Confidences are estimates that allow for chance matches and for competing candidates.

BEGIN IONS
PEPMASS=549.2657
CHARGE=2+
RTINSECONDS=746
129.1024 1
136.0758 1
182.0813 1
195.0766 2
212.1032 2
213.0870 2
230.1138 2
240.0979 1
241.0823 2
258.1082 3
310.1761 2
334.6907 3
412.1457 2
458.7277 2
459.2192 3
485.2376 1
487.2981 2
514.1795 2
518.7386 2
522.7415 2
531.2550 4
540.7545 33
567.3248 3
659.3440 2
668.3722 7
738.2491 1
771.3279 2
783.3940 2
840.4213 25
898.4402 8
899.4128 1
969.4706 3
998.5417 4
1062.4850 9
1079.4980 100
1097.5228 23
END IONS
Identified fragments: y1 +Y = 182.0813; y2 +K = 310.1761; y4 +TR = 567.3248; y5 +T = 668.3722; y5²⁺ = 334.6907; y6 +D = 783.3940; y7 +G = 840.4213; y8 +E = 969.4706; y8²⁺ = 485.2376; b2 +QE = 258.1082; b8²⁺ = 458.7277; b2-H2O = 240.0979; b2-NH3 = 241.0823; b4-H2O = 412.1457; b5-NH3 = 514.1795; b7-NH3 = 771.3279; b8-H2O = 898.4402; a2 = 230.1138; prec-NH3²⁺ = 540.7545; prec = 1097.5228; internal-TTRK = 487.2981; Y immonium = 136.0758
Peptide call: QEGDTTRKY
Confidence in the match: firm, 99%
Calculated mass: 1096.5149 Da | Error: +1.8 ppm | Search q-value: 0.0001 | Neutral mass: 1096.517 Da | Order taken from the database: T6-R7

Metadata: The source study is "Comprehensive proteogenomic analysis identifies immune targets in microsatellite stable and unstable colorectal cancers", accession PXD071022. Sample from Homo sapiens. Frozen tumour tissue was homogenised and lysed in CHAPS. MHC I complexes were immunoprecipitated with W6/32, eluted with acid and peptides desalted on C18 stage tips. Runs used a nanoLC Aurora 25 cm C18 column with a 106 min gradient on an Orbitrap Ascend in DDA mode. Recorded for this sample: material: primary tumor tissue (sigmoid colon); clinical group: colon adenocarcinoma; extract: HLA class I peptides (W6/32 immunoprecipitation). No protease was used to prepare these peptides. Acquired on Orbitrap Ascend.